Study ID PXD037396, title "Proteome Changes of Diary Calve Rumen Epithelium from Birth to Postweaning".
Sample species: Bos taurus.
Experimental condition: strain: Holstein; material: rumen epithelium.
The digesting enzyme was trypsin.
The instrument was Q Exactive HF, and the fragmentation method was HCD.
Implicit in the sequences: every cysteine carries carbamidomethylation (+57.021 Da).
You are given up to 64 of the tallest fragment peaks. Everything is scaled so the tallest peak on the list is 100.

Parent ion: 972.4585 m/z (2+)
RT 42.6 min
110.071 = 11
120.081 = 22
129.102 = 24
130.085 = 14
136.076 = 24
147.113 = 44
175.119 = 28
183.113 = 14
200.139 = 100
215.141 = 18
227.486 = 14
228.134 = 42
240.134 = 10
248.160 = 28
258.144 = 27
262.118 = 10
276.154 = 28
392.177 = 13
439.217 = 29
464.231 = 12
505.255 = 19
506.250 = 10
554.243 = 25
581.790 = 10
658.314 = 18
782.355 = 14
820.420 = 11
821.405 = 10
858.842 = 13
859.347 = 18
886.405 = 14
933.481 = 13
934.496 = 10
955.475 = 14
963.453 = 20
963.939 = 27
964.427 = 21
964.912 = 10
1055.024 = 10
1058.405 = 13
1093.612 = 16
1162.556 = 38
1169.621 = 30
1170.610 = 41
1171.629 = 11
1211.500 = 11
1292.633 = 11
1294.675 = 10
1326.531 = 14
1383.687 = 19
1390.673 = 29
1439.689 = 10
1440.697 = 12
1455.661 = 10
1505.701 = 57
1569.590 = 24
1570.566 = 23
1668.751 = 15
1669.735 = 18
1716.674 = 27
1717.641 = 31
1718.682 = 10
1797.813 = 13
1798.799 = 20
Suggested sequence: FSNRPFALNDLDDYEK [99%]
Mods: none
Mass error: -1.9 ppm
Share of listed intensity explained: 41%
Bond coverage: 8 of 15
Precursor neutral mass: 1942.902 Da
Annotation: 120.081 (immonium F) | 129.102 (y1-H2O) | 130.085 (y1-NH3) | 136.076 (immonium Y) | 147.113 (y1) | 258.144 (y2-H2O) | 276.154 (y2) | 439.217 (y3) | 505.255 (b4) | 554.243 (y4) | 581.790 (b10++) | 658.314 (internal-PFALND) | 782.355 (y6) | 820.420 (b7) | 933.481 (b8) | 963.453 (precursor-H2O++) | 963.939 (precursor-NH3++) | 1162.556 (b10) | 1390.673 (b12) | 1439.689 (y12) | 1440.697 (y12 13C) | 1505.701 (b13) | 1668.751 (b14) | 1797.813 (b15)